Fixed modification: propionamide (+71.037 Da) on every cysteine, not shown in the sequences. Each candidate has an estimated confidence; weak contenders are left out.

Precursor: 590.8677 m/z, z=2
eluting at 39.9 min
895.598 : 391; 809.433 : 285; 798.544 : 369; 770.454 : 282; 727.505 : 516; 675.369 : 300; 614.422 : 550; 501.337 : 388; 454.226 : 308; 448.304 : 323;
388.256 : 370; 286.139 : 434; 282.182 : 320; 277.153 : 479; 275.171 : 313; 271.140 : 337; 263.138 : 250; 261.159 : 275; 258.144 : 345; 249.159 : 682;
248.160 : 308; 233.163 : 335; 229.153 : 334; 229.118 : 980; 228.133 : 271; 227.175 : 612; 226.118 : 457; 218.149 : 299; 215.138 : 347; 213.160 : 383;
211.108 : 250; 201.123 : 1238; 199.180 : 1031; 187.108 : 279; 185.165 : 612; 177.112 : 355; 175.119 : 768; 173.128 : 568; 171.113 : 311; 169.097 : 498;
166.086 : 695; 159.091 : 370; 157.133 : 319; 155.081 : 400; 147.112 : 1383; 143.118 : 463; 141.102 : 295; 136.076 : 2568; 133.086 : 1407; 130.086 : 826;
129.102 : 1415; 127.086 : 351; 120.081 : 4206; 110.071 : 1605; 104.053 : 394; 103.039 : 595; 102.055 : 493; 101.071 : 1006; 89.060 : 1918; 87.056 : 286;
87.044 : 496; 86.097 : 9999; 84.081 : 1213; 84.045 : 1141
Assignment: [+27.9949]-SLGPALLLLQK [75%] or S[+27.9949]LGPALLLLQK [15%]
The site of the modification is ambiguous.
From protein: Matrix metalloproteinase-9 (MMP9, P14780)
Protein's organism: Homo sapiens
Neutral mass: 1179.721 Da
Peaks accounted for, taking the likeliest candidate: imm. Q-NH3 (84.045), imm. K-NH3 (84.081), imm. L/I (86.097), imm. Q (101.071), y1-H2O (129.102), y1-NH3 (130.086), y1 (147.112), a2 (201.123), b2-H2O (211.108), internal GPA (226.118), b2 (229.118), a3 (258.144), y2 (275.171), internal PAL (282.182), b3 (286.139), y3 (388.256), y8²⁺ (448.304), b5 (454.226), y4 (501.337), y5 (614.422), y6 (727.505), y7 (798.544), y8 (895.598)

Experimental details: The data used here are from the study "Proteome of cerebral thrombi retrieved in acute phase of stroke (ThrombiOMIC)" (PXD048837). Taxonomy: Homo sapiens. Conditions of this sample: material: cerebral thrombus; clinical group: acute ischemic stroke with large vessel occlusion; treatment: mechanical thrombectomy; extract: gel portion 130-40 kDa, in-gel tryptic digest. The digestion used trypsin. How were the spectra acquired? On Q Exactive, using HCD.